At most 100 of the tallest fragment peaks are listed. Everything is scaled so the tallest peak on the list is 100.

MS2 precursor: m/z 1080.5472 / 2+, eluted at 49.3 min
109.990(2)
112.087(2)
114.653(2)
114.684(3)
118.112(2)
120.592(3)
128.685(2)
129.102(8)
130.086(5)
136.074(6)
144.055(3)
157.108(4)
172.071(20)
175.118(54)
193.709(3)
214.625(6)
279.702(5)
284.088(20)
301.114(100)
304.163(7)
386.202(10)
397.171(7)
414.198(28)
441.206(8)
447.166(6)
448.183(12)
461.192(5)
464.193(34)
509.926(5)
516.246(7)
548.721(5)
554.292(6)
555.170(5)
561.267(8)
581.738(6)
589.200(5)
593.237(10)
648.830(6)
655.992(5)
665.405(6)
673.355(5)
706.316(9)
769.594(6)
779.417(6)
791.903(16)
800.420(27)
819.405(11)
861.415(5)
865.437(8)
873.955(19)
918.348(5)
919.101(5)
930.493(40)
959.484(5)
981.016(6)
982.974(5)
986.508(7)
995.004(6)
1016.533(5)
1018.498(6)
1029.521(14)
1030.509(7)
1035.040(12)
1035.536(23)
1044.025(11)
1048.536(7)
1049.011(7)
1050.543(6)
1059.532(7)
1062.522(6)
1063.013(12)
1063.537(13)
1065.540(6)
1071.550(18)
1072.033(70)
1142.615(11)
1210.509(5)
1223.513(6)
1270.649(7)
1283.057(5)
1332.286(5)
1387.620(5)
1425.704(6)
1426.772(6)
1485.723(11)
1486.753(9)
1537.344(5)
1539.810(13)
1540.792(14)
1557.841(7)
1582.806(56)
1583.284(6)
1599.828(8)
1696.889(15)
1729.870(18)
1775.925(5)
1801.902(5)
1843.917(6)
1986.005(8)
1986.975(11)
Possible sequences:
- GNEIFPSQQIARLIEC(+57.02)ER (high, 99%)
Mods: carbamidomethylation on C16
Monoisotopic mass: 2159.0793 Da
Precursor mass error: +0.2 ppm
Share of listed intensity explained: 63%
Measured neutral mass: 2159.080 Da
Stretches of unproven order: G1-N2, P6-R12
Fragment matches: imm. R-NH3 = 112.087, y1-H2O = 157.108, b2 = 172.071, y1 = 175.118, b3-NH3 = 284.088, b3 = 301.114, y2 = 304.163, a4 = 386.202, b4-NH3 = 397.171, b4 = 414.198, internal PSQQ = 441.206, y3-NH3 = 447.166, y3 = 464.193, internal LIEC(+57.02) = 516.246, internal PSQQI = 554.292, b5 = 561.267, y4 = 593.237, y5 = 706.316, y13-NH3^2 = 791.903, y13^2 = 800.420, y6 = 819.405, y14-NH3^2 = 865.437, y14^2 = 873.955, y15^2 = 930.493, y16-NH3^2 = 986.508, y16^2 = 995.004, y8-NH3 = 1029.521, parent-H2O^2 = 1071.550, parent-NH3^2 = 1072.033, y9-NH3 = 1142.615, y10-NH3 = 1270.649, y13-NH3 = 1582.806, y13 = 1599.828, b15 = 1696.889, y14-NH3 = 1729.870, b17 = 1986.005

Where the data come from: Recorded for this sample: run type: standard. Fragmentation = HCD. Sample: chemically synthesised peptides.